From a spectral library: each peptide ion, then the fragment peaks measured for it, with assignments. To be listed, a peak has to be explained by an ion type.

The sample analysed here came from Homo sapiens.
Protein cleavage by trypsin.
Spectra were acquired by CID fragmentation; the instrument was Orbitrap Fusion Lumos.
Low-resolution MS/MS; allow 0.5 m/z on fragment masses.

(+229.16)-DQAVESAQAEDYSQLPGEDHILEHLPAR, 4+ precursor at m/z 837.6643
* 473.35=4 b2
* 544.28=19 b3
* 545.32=4 b3+i
* 565.49=44 b9²⁺
* 643.44=34 b4
* 644.46=7 b4+i
* 742.70=100 y13²⁺
* 772.49=29 b5
* 773.50=9 b5+i
* 798.96=19 y14²⁺
* 806.99=13 y21³⁺
* 841.42=5 b6-H2O
* 859.50=10 b6
* 860.45=5 b6+i
* 863.21=16 y15²⁺
* 906.82=59 y16²⁺
* 912.49=4 b7-H2O
* 930.53=20 b7
* 933.18=36 b15²⁺
* 988.00=14 y17²⁺
* 1045.52=19 y18²⁺
* 1058.57=15 b8
* 1059.57=7 b8+i
* 1110.37=79 y19²⁺
* 1129.55=7 b9
* 1145.87=54 y20²⁺
* 1209.92=23 y21²⁺
* 1258.65=4 b10
* 1373.72=6 b11
Reliability: almost certain, 99%

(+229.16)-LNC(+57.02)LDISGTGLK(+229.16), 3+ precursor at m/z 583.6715
* 376.27=71 y1
* 377.30=24 y1+i
* 396.41=5 y6²⁺
* 443.96=8 y7-H2O²⁺
* 479.87=55 b6²⁺
* 489.34=35 y2
* 546.48=27 y3
* 547.35=13 y3+i
* 552.09=12 b8²⁺
* 578.02=91 p-H2O³⁺
* 602.62=26 b9²⁺
* 622.18=91 b10-H2O²⁺
* 630.71=9 b10²⁺
* 647.43=7 y4
* 686.47=6 y5-H2O
* 687.70=100 b11²⁺
* 704.58=6 y5
* 730.41=6 b4
* 791.47=6 y6
* 845.47=18 b5
* 958.59=12 b6
* 1045.55=6 b7
Reliability: almost certain, 99%

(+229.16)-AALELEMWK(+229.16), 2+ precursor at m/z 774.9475
* 273.21=11 a1
* 301.25=27 b1
* 344.26=11 a2
* 372.25=46 b2
* 376.29=44 y1
* 457.37=11 a3
* 485.38=41 b3
* 562.39=66 y2
* 586.41=12 a4
* 614.41=100 b4
* 693.45=88 y3
* 699.50=7 a5
* 727.49=53 b5
* 766.00=31 p-H2O²⁺
* 804.57=8 y4-H2O
* 822.50=66 y4
* 828.64=9 a6
* 856.56=100 b6
* 857.58=7 b6+i
* 935.58=90 y5
* 959.52=7 a7
* 987.60=69 b7
* 1046.60=12 y6-H2O
* 1064.61=68 y6
* 1145.65=13 a8
* 1173.66=31 b8
* 1177.67=45 y7
* 1248.74=56 y8
* 1249.67=5 y8+i
Reliability: almost certain, 99%

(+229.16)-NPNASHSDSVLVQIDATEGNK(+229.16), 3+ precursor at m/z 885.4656
* 376.23=8 y1
* 490.33=10 y2
* 526.82=10 b8²⁺
* 547.37=39 y3
* 570.31=12 b9²⁺
* 610.78=37 b10-H2O²⁺
* 619.77=22 b10²⁺
* 658.34=5 y4-H2O
* 676.35=95 y4 or b11²⁺
* 725.94=66 b12²⁺
* 777.50=30 y5
* 789.98=100 b13²⁺
* 846.47=72 b14²⁺
* 848.49=21 y6
* 849.39=7 y6+i
* 904.01=30 b15²⁺
* 939.59=44 b16²⁺
* 945.58=9 y7-H2O
* 963.52=55 y7
* 964.48=7 y7+i
* 981.11=20 b17-H2O²⁺
* 990.04=29 b17²⁺
* 1045.57=25 b18-H2O²⁺
* 1054.44=52 b18²⁺
* 1076.61=33 y8
* 1083.12=20 b19²⁺
* 1140.11=27 b20²⁺
* 1187.58=9 y9-NH3
* 1204.60=36 y9
* 1205.74=7 y9+i
* 1238.59=10 b10
* 1303.64=18 y10
* 1351.63=8 b11
* 1416.76=12 y11
* 1450.72=11 b12
Reliability: almost certain, 99%